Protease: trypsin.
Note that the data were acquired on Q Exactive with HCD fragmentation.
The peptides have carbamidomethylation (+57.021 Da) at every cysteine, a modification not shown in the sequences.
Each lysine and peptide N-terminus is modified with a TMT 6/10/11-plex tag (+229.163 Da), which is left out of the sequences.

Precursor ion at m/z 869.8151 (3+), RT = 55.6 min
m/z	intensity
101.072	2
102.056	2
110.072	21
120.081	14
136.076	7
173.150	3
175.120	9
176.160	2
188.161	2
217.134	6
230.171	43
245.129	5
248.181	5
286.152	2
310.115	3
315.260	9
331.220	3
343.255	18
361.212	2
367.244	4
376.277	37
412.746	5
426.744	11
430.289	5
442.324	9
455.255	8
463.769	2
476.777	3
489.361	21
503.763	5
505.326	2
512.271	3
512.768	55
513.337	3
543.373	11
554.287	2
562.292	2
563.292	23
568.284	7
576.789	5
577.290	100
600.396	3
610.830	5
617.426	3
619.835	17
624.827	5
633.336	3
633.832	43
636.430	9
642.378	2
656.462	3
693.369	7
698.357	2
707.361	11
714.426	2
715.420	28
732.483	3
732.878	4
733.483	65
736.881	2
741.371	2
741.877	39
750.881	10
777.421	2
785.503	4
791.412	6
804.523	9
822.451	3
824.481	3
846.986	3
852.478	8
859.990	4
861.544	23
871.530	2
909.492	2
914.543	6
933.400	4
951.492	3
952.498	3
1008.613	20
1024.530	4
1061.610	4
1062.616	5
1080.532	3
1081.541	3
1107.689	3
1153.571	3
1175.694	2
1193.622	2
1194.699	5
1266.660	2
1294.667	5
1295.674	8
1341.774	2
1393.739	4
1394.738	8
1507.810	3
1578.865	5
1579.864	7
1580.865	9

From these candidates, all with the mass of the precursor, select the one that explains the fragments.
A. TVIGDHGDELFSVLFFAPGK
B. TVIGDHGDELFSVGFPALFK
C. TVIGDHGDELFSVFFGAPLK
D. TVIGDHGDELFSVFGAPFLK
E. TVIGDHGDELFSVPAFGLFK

D. Counting the matched b and y ions gives 22 for A, 24 for B, 24 for C, 28 for D and 23 for E.

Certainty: almost certain, 99%
Peak labels: 102.056 = imm. E; 110.072 = imm. H; 120.081 = imm. F; 217.134 = int(PF-CO); 230.171 = cleaved tag; 245.129 = int(PF); 310.115 = int(GDH); 331.220 = b1; 367.244 = y4++; 376.277 = y1; 426.744 = b6++; 430.289 = b2; 455.255 = b7++; 489.361 = y2; 503.763 = b8-H2O++; 512.768 = b8++; 543.373 = b3; 568.284 = b9-H2O++; 577.290 = b9++; 600.396 = b4; 624.827 = b10-H2O++; 633.832 = b10++; 636.430 = y3; 698.357 = b11-H2O++; 707.361 = b11++; 715.420 = b5; 733.483 = y4; 741.877 = b12-H2O++; 750.881 = b12++; 791.412 = b13-H2O++; 804.523 = y5; 824.481 = a6; 852.478 = b6; 861.544 = y6; 909.492 = b7; 1008.613 = y7; 1024.530 = b8; 1107.689 = y8; 1153.571 = b9; 1194.699 = y9; 1266.660 = b10; 1341.774 = y10
Looks chimeric with: LVTLEEFLASTQR, 2+, precursor 868.50. Ions: 175.120 = y1; 442.324 = b2; 562.292 = y5; 785.503 = b5; 822.451 = y7; 914.543 = b6; 951.492 = y8; 1061.610 = b7; 1080.532 = y9; 1193.622 = y10; 1294.667 = y11; 1393.739 = y12